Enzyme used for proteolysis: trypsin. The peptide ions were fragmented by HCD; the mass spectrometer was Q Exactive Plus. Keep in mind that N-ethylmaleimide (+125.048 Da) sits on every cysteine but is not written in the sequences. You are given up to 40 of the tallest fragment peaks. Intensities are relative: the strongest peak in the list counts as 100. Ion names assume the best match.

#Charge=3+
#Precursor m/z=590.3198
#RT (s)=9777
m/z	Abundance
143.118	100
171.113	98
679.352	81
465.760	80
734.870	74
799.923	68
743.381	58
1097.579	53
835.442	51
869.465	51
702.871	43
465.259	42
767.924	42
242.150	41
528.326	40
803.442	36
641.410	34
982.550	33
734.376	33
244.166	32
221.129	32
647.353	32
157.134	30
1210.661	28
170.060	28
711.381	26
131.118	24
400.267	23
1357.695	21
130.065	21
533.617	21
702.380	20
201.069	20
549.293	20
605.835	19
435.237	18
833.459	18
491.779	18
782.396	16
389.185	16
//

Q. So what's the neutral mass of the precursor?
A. First m/z − 1.00728, then × 3: 1767.938 Da.

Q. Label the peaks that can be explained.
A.
y2+: 244.166
y3+: 400.267
y4+: 528.326
y5+: 641.410
y6+: 869.465
y6++: 435.237
y7+: 982.550
y7++: 491.779
y8+: 1097.579
y8++: 549.293
y9+: 1210.661
y9++: 605.835
y10+: 1357.695
y10++: 679.352
y11++: 743.381
y12++: 799.923
y12+++: 533.617
y13++: 835.442
b2+: 171.113
y10-CH4SO++: 647.353
y11-CH4SO++: 711.381
y11-H2O++: 734.376
y11-NH3++: 734.870
y12-CH4SO++: 767.924
y13-CH4SO++: 803.442
a2+: 143.118
int. LQ: 242.150
int. LQM(ox): 389.185

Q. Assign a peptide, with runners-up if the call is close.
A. VALQM(ox)IDLCLQRPK (confident, 99%)